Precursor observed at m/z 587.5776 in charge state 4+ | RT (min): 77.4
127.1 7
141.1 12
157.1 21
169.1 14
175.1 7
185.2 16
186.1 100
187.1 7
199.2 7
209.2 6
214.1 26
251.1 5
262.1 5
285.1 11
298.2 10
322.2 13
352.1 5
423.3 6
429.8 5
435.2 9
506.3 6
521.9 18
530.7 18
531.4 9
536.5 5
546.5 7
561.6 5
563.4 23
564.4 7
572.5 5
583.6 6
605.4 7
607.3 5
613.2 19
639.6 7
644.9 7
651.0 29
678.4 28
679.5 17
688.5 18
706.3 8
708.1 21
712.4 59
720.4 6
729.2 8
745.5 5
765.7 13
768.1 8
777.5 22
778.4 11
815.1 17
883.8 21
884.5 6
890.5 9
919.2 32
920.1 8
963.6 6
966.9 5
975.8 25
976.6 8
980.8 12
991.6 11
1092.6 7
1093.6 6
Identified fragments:
175.1	y1
322.2	y2
435.2	y3
563.4	y4
678.4	y5
777.5	y6
890.5	y7
991.6	y8
1092.6	y9
639.6	y11 2+
708.1	y12 2+
765.7	y13 2+
815.1	y14 2+
883.8	y15 2+
919.2	y16 2+
613.2	y16 3+
975.8	y17 2+
651.0	y17 3+
688.5	y18 3+
712.4	y19 3+
214.1	b2
285.1	b3
157.1	y1-H2O
720.4	b14-H2O 2+
186.1	a2
778.4	y6 iso1
1093.6	y9 iso1
Candidates:
#1 NVAIIAHVDHGKTTLVDQLFR - very strong
PTMs: none
Formula: C105H171N31O30
Monoisotopic mass: 2346.2808 Da
Bonds covered: 18 of 20
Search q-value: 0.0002
Neutral mass: 2346.281 Da

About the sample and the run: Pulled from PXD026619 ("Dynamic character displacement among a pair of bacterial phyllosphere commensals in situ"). The study's record names Rhizobium sp. Leaf68 and Sphingomonas sp. Leaf257. The protein sample was treated with trypsin for digestion. MS2 spectra: HCD, acquired on Orbitrap Fusion. Expect fragment mass errors of up to 0.5 m/z.